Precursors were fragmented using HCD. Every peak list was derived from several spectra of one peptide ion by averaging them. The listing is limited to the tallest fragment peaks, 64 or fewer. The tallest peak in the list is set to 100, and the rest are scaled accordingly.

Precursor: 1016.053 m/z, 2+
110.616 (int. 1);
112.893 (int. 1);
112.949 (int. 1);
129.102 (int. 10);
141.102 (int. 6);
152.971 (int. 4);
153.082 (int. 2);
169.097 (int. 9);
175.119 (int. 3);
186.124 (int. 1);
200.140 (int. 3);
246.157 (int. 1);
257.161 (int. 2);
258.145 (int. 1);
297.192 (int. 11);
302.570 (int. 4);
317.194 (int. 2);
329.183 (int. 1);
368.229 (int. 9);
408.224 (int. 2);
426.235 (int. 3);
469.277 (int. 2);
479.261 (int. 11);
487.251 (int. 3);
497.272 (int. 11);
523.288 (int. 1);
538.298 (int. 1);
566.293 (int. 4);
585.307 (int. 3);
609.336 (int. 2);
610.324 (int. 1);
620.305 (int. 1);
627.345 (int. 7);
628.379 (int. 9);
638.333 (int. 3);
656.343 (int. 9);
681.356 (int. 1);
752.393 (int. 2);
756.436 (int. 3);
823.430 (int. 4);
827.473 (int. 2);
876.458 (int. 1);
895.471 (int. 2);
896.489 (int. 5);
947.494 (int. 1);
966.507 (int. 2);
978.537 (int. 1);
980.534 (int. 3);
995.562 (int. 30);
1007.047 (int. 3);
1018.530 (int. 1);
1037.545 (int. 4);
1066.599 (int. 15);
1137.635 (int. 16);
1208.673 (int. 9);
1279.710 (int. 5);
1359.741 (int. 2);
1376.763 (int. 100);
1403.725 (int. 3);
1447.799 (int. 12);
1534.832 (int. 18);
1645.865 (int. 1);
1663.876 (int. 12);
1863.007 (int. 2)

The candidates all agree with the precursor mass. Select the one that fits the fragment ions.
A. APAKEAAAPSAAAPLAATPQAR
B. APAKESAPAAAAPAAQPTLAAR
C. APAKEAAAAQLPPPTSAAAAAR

B - APAKESAPAAAAPAAQPTLAAR. Number of matched b and y ions: 14 for A, 25 for B and 11 for C.

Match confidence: confident, 99%
Assigned peaks:
- 1376.763: y15
- 995.562: y10
- 1534.832: y17
- 1137.635: y12
- 1066.599: y11
- 1447.799: y16
- 1663.876: y18
- 297.192: PAK internal
- 497.272: b5
- 479.261: b5-H2O
- 628.379: y6
- 1208.673: y13
- 169.097: b2
- 368.229: b4
- 141.102: a2
- 896.489: y19^2+
- 1279.710: y14
- 566.293: b6-H2O
- 823.430: b9
- 1007.047: precursor-H2O^2+
- 638.333: b15^2+
- 200.140: AK internal
- 175.119: y1
- 756.436: y7
- 426.235: PAKE internal
- 1403.725: b16
- 980.534: y21^2+
- 827.473: y8
- 752.393: b8
- 317.194: y3
- 1359.741: y15-NH3
- 1863.007: y20
- 469.277: a5
- 246.157: y2
- 1018.530: b12-H2O
- 978.537: y10-NH3
- 258.145: KE internal
- 1645.865: y18-H2O
- 947.494: b11-H2O
- 329.183: AKE internal
- 876.458: b10-H2O